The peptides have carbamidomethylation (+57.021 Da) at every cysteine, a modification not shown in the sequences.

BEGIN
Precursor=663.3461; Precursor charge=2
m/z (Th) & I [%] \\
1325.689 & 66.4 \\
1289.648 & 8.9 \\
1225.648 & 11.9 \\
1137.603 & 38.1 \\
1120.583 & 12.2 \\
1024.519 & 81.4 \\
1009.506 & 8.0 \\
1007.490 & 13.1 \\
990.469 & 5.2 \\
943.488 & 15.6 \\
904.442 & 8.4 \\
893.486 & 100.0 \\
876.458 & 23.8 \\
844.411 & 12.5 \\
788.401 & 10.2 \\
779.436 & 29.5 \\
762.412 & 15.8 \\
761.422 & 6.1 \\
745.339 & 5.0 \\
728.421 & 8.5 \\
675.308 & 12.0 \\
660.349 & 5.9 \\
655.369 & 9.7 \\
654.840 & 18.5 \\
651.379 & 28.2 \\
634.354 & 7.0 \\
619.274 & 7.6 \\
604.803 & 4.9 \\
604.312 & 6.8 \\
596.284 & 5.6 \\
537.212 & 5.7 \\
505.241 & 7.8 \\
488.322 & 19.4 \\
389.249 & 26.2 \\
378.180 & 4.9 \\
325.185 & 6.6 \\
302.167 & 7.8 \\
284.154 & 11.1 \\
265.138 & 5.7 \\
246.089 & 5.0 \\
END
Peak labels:
- y3 +NKK, 389.249
- y4 +V, 488.322
- y5 +Y, 651.379
- y6 +Q, 779.436
- y7 +N, 893.486
- y8 +M, 1024.519
- y9 +L, 1137.603
- b3 +TSL, 302.167
- b6 +MNQ, 675.308
- y5-NH3, 634.354
- y6-NH3, 762.412
- y7-NH3, 876.458
- y8-NH3, 1007.490
- y9-NH3, 1120.583
- y10-NH3(2+), 604.312
- p-NH3(2+), 654.840
- p, 1325.689
- internal-MN, 246.089
- internal-NQYV, 505.241
- internal-MNQY, 537.212
Top candidate: TSLMNQYVNKK
Confidence in the match: 99%
Modified residues: none | Error: -2.5 ppm | Explained intensity: 76% | Protein match: Ras-related protein Rab-7a (Rab7a, P51150) | Protein's organism: Mus musculus | Observed mass: 1324.678 Da

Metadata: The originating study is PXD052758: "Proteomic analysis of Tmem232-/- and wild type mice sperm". Derived from Mus musculus. Protease for the digest: trypsin. Spectra were acquired on timsTOF Pro. Multiply charged fragments may be listed at their singly charged m/z, since the data were charge-deconvoluted.